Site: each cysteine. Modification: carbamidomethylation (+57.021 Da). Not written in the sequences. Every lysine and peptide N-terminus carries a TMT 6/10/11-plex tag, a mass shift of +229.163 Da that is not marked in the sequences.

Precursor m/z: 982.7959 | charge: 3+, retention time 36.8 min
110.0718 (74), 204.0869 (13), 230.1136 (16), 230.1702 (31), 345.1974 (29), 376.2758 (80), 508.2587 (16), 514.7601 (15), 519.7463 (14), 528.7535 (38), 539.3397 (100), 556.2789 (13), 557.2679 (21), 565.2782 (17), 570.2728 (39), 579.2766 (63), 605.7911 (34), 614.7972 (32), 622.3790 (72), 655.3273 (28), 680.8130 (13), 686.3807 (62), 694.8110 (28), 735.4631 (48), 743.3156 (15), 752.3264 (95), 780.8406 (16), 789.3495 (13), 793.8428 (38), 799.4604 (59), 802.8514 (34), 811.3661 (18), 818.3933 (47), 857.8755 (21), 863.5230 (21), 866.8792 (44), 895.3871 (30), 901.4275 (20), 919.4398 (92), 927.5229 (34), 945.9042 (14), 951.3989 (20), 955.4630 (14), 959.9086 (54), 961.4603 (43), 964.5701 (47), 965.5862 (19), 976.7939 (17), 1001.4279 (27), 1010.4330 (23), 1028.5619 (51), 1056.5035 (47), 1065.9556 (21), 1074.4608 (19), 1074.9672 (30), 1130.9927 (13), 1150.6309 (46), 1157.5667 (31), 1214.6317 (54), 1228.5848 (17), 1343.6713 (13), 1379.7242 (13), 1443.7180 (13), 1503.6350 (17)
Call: DYFYTHTACDTQGETQLM[+15.9949]YK
Probability: 0.99
Intensity explained: 88% | Cleavages seen: 19 of 19 | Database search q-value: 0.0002 | Neutral mass: 2945.366 Da | Stretches of unproven order: none
Interpreted peaks:
mz,ion
110.0718,imm H
230.1136,internal TQ
230.1702,cleaved tag
345.1974,b1
376.2758,y1
508.2587,b2
519.7463,b6-H2O 2+
528.7535,b6 2+
539.3397,y2
570.2728,b7-H2O 2+
579.2766,b7 2+
605.7911,b8-H2O 2+
614.7972,b8 2+
622.3790,y3-CH4SO
655.3273,b3
686.3807,y3
694.8110,b9 2+
735.4631,y4-CH4SO
743.3156,b10-H2O 2+
752.3264,b10 2+
793.8428,b11-H2O 2+
799.4604,y4
802.8514,b11 2+
818.3933,b4
857.8755,b12-H2O 2+
863.5230,y5-CH4SO
866.8792,b12 2+
895.3871,b13 2+
901.4275,b5-H2O
919.4398,b5
927.5229,y5
951.3989,b14-NH3 2+
959.9086,b14 2+
961.4603,prec-CH4SO 3+
964.5701,y6-CH4SO
976.7939,prec-H2O 3+
1001.4279,b15-H2O 2+
1010.4330,b15 2+
1028.5619,y6
1056.5035,b6
1065.9556,b16-NH3 2+
1074.4608,b16 2+
1074.9672,b16 2+ 13C
1130.9927,b17 2+
1150.6309,y8-CH4SO
1214.6317,y8
1228.5848,b8
1503.6350,b10

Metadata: In terms of species, the sample is from Rattus norvegicus. Conditions of this sample: material: adenohypophysis; multiplexed conditions: negative control and GnRH (gonadorelin) treated. Enzymatic digestion was performed using trypsin. Instrument = Q Exactive HF; fragmentation = HCD.